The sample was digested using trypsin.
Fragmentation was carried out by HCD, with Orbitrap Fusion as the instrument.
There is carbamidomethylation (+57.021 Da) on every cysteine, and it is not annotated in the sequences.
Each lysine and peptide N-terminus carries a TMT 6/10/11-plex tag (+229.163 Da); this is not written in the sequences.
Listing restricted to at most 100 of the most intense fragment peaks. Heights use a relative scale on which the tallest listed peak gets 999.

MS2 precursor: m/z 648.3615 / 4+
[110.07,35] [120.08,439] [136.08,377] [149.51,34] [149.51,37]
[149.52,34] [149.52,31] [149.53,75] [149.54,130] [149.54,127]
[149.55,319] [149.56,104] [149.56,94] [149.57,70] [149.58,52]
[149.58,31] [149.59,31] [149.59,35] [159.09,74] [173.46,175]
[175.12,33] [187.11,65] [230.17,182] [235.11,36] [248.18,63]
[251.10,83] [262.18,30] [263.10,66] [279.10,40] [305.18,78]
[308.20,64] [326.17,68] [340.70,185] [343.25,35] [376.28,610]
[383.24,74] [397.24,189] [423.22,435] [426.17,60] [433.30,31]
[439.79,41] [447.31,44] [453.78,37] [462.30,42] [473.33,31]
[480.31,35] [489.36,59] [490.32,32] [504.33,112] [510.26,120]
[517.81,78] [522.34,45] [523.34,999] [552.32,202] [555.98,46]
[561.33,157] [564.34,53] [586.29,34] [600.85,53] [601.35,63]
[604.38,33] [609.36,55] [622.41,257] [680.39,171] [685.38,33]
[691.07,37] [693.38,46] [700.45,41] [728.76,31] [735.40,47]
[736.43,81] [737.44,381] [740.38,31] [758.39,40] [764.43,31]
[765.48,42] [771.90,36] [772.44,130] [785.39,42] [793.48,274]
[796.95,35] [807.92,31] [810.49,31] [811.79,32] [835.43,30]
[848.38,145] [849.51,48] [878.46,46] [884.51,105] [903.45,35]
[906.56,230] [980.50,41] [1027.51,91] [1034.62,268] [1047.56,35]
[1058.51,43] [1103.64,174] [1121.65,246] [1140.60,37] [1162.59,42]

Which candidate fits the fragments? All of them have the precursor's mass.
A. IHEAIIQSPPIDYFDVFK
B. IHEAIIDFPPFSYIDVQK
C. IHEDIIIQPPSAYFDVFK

Selected: A, IHEAIIQSPPIDYFDVFK.

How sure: almost certain, 99%
Ions assigned: H immonium (110.07), F immonium (120.08), Y immonium (136.08), tag ion (230.17), int FD-CO (235.11), int DY-CO (251.10), y2^2 (262.18), int FD (263.10), int DY (279.10), b3^2 (305.18), int PPI (308.20), int PID (326.17), b4^2 (340.70), b1 (343.25), y1 (376.28), b5^2 (397.24), int PPID (423.22), int DYF (426.17), b6^2 (453.78), b2-H2O (462.30), b2 (480.31), b7^2 (517.81), y2 (523.34), b8-H2O^2 (552.32), b8^2 (561.33), int PPIDY (586.29), b9-H2O^2 (600.85), b9-NH3^2 (601.35), b3 (609.36), y3 (622.41), b4 (680.39), y10^2 (735.40), y4 (737.44), a5 (765.48), b12^2 (772.44), b5 (793.48), y5 (884.51), b6 (906.56), b7 (1034.62), y6 (1047.56), b8-H2O (1103.64), b8 (1121.65), y7 (1162.59)